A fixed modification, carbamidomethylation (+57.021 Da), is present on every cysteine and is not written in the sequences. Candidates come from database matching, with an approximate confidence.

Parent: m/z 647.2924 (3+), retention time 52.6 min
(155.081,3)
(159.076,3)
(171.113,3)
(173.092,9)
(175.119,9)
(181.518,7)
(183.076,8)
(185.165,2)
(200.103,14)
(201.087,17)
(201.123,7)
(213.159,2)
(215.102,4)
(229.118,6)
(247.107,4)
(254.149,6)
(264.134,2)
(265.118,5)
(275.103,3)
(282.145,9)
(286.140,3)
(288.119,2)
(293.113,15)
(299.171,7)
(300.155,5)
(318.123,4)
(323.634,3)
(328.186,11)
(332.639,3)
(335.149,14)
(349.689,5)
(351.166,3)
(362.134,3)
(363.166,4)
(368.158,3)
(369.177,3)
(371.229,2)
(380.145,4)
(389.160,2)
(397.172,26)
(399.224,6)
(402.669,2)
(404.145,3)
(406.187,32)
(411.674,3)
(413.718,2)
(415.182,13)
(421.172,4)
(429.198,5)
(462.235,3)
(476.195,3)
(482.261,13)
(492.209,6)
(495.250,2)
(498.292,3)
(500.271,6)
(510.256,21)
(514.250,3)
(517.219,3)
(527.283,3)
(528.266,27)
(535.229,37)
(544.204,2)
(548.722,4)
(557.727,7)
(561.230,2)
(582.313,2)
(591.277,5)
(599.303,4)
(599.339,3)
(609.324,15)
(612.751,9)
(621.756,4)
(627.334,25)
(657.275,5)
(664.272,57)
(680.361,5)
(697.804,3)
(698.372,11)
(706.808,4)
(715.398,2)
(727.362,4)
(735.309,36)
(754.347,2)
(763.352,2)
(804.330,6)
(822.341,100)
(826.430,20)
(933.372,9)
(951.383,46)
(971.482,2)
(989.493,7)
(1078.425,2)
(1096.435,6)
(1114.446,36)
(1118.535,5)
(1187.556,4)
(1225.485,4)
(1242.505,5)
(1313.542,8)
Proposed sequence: EAVDIVAQYESAEEACR
Reliability: 99%
Modified residues: only the fixed ones
Calculated mass: 1938.8629 Da
Matched intensity: 90%
Bond coverage: 15 of 16
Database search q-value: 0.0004
Species: Chlamydomonas reinhardtii
Precursor neutral mass: 1938.855 Da
Fragment ions:
- 822.341: y7+
- 664.272: y5+
- 951.383: y8+
- 535.229: y4+
- 1114.446: y9+
- 735.309: y6+
- 406.187: y3+
- 528.266: b5+
- 397.172: b4-H2O+
- 627.334: b6+
- 510.256: b5-H2O+
- 826.430: b8+
- 201.087: b2+
- 293.113: int. YE
- 609.324: b6-H2O+
- 335.149: y2+
- 200.103: int. AQ
- 415.182: b4+
- 698.372: b7+
- 328.186: int. VDI
- 933.372: y8-H2O+
- 282.145: b3-H2O+
- 612.751: y10-H2O++
- 173.092: a2+
- 175.119: y1+
- 1313.542: y11+
- 183.076: b2-H2O+
- 201.123: int. DI-CO
- 989.493: b9+
- 299.171: int. VAQ
- 557.727: y9++
- 229.118: int. DI
- 1096.435: y9-H2O+
- 492.209: int. AQYE
- 804.330: y7-H2O+
- 500.271: a5+
- 399.224: int. AVDI
- 1242.505: y10+
- 1118.535: b10+
- 300.155: b3+
- 680.361: b7-H2O+
- 657.275: y11++
- 265.118: int. YE-CO
- 421.172: int. QYE
- 215.102: int. VD
- 548.722: y9-H2O++
- 621.756: y10++
- 706.808: y12++
- 380.145: int. YES
- 318.123: y2-NH3+
- 363.166: int. AQY
- 1225.485: y10-NH3+
- 1187.556: b11-H2O+
- 411.674: y7++
- 323.634: y5-H2O++
- 159.076: int. SA
- 697.804: y12-H2O++
- 517.219: y4-H2O+
- 171.113: int. AV
- 368.158: y6++
- 286.140: int. AVD
- 275.103: int. YE-H2O
- 462.235: int. VAQY
- 476.195: y8++
- 599.339: a6+
- 362.134: int. YES-H2O
- 332.639: y5++
- 213.159: int. IV
- 389.160: y3-NH3+
- 185.165: int. IV-CO
- 763.352: y13++
- 971.482: b9-H2O+
- 402.669: y7-H2O++
- 288.119: int. ESA
- 754.347: y13-H2O++

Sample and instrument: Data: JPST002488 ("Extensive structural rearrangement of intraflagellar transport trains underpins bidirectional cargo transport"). The material is from Chlamydomonas reinhardtii. Peptides were generated by digestion with trypsin. Spectrometer: Orbitrap Eclipse.